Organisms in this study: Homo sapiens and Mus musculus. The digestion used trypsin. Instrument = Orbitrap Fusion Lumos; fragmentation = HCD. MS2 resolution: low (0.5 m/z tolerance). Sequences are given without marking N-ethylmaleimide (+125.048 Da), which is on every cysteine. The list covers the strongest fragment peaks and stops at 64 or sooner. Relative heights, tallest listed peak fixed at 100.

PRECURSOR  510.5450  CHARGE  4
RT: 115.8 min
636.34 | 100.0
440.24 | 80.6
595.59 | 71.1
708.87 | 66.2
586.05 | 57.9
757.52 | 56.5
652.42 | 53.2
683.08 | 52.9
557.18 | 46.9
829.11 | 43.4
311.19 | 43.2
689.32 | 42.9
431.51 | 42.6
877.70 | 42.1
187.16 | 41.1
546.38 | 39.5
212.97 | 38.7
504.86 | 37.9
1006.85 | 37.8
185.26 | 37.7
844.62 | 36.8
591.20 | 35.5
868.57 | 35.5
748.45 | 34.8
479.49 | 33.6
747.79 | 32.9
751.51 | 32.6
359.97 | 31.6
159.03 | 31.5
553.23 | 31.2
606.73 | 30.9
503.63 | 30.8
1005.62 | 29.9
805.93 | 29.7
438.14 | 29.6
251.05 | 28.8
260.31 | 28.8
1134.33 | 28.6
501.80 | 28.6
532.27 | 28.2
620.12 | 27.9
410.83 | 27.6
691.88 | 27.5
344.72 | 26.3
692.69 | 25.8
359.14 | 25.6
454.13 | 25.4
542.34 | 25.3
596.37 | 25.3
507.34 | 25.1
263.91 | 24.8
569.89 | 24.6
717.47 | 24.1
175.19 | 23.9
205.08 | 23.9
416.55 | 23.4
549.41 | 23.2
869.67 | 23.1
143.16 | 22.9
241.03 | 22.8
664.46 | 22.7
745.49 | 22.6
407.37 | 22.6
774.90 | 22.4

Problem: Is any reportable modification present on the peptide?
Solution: No.

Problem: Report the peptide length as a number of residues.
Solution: 18 residues.

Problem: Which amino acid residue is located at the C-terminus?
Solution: K, that is, lysine.

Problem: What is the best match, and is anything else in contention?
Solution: VDAPGLALLALHWHWVLK
Probability: 99%
Could also be: -

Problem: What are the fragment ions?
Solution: 159.03 imm. W, 187.16 a2, 260.31 y2, 359.14 y3, 440.24 b5, 553.23 b6 or y14+++, 595.59 y9++, 664.46 y5-H2O, 708.87 y11++, 747.79 b14++, 829.11 y14++, 868.57 y6, 869.67 y6 M+1, 877.70 y15++, 1005.62 y7

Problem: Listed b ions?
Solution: b5 and b14.

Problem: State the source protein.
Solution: Midasin (MDN1, Q9NU22, Homo sapiens), residues 2736 to 2753.